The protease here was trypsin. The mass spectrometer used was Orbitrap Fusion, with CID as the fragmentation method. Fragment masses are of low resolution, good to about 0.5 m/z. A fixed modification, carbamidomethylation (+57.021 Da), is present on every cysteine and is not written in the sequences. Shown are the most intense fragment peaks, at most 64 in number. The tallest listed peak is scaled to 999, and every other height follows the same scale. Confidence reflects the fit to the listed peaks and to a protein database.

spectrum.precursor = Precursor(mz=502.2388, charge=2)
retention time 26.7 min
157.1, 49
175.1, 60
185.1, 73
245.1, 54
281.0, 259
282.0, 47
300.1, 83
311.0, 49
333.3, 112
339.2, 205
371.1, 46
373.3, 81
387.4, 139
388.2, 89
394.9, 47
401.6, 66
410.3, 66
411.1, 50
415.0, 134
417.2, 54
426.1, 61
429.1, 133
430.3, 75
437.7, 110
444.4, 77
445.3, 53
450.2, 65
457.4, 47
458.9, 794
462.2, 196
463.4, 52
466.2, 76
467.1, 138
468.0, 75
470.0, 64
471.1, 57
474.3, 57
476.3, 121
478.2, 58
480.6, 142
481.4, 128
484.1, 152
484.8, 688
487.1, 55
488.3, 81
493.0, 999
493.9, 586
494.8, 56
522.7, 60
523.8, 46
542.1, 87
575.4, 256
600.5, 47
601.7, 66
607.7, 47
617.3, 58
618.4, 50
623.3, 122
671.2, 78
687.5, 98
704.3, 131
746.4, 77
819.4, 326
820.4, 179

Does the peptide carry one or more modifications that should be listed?
No modifications to list.

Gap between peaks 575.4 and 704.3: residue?
A residue mass of 129.0, that of glutamate (E), matches the observed gap of 128.9.

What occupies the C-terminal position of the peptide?
K = lysine.

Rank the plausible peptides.
SPDELEADK
ID confidence: 0.99

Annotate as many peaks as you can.
333.3: y3, 462.2: y4, 575.4: y5, 704.3: y6, 819.4: y7, 458.9: y8++, 185.1: b2, 300.1: b3, 429.1: b4, 542.1: b5, 671.2: b6, 245.1: y2-NH3, 157.1: a2, 493.0: precursor-H2O++, 820.4: y7 13C

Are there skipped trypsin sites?
Zero.

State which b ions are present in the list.
b2, b3, b4, b5 and b6.

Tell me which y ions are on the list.
y3, y4, y5, y6, y7 and y8.